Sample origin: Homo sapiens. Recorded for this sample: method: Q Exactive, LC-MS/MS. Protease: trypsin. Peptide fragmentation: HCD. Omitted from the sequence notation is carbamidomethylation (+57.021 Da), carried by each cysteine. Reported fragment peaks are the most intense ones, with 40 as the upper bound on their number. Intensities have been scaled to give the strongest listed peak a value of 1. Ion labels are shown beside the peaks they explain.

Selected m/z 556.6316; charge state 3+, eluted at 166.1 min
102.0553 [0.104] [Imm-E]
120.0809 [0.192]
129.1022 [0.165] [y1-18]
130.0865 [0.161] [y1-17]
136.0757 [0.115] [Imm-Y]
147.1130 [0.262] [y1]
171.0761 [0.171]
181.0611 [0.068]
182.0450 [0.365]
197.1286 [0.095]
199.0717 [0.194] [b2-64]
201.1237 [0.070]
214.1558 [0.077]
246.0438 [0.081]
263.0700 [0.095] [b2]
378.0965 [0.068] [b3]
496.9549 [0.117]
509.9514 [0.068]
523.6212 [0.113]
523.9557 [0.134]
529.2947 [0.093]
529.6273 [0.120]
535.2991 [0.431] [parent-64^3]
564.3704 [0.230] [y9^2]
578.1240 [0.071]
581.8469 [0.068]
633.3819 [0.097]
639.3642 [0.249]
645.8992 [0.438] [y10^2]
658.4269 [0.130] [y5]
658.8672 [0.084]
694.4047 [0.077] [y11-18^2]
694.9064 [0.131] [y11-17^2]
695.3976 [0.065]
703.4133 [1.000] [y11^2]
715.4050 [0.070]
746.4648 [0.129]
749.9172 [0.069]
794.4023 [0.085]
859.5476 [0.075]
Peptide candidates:
1. DM[+15.9949]DYSRIIERLLK (prob. 90%)
Mods: oxidation on M2
Chemical formula: C72H122N20O23S
Mass error: +1.0 ppm
Explained intensity: 56%
Precursor neutral mass: 1666.873 Da
Residues whose order the peaks leave open: D1-M2, S5-I8, E9-L12